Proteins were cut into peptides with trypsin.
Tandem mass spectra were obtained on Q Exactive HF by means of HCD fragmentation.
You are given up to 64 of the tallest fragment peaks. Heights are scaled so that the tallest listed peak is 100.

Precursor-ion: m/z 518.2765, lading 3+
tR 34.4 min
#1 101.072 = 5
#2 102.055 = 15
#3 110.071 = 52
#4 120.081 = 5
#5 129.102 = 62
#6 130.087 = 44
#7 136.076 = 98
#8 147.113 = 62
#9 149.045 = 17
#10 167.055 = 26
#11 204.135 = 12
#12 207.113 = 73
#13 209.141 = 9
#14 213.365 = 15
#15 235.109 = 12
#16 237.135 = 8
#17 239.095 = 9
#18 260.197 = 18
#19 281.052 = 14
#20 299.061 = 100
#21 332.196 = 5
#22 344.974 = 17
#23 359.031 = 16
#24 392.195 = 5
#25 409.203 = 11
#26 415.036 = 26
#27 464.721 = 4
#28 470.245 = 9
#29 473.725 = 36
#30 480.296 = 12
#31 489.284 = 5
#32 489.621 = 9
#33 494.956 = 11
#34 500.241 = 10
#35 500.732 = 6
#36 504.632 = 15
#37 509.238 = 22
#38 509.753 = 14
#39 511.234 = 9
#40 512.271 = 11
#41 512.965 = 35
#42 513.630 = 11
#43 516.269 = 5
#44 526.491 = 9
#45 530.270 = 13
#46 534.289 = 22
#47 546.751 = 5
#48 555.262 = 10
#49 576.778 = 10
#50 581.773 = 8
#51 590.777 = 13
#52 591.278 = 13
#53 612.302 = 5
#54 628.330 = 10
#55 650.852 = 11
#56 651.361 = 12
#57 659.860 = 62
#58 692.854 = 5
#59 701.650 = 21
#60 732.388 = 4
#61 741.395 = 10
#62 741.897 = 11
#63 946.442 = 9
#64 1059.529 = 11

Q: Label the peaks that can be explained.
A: 102.055 immonium E, 110.071 immonium H, 129.102 y1-H2O, 130.087 y1-NH3, 136.076 immonium Y, 147.113 y1, 207.113 a2, 235.109 b2, 260.197 y2, 464.721 b8-H2O++, 473.725 b8++, 500.241 b9-H2O++, 500.732 b9-NH3++, 509.238 b9++, 512.271 precursor-H2O+++, 581.773 b10-H2O++, 590.777 b10++, 591.278 b10++ iso1, 650.852 y11-H2O++, 659.860 y11++, 732.388 y12-H2O++, 741.395 y12++, 741.897 y12++ iso1, 946.442 b8

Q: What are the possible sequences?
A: AYSTREHTAYLIK 99%

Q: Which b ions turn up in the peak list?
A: b2, b8, b9 and b10.

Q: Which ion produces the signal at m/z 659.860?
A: Peak at m/z 659.860, assigned y11++: the last 11 residues (STREHTAYLIK), charge 2+.

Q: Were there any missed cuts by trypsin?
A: 1 missed, following R5.